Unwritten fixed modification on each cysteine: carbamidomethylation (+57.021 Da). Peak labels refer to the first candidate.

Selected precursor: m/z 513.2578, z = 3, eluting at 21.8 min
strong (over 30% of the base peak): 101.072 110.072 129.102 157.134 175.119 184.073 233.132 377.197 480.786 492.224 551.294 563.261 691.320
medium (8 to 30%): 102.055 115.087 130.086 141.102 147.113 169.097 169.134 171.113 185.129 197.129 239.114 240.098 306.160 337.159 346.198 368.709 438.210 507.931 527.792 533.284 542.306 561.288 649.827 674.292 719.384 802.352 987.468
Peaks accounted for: y1 +R 175.119, y2 +M 306.160, y3 +A 377.197, y4 +D 492.224, y5 +A 563.261, y6 +Q 691.320, y9 +PAQ 987.468, b2 +LA 185.129, b5 +QHT 551.294, b7 +PA 719.384, y6-NH3 674.292, y6-H2O 2+ 337.159, y7-NH3 802.352, b5-H2O 533.284, a2 157.134, int(PA-CO) 141.102, int(PA) 169.097, int(HT) 239.114, int(AQHT) 438.210, Q immonium 101.072, H immonium 110.072
Candidates:
1. LAQHTPAQQADAMR, high
Modifications: none
Chemical formula: C63H104N22O21S
Calculated monoisotopic mass: 1536.7467 Da
Precursor error: +3.2 ppm
Intensity explained: 66%
Backbone bonds with an ion: 9 of 13
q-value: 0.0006
Precursor neutral mass: 1536.752 Da

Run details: The sample comes from Macrostomum lignano. Experimental condition: strain: DV1. The protease here was trypsin. The peptide ions were fragmented by HCD; the mass spectrometer was Q Exactive.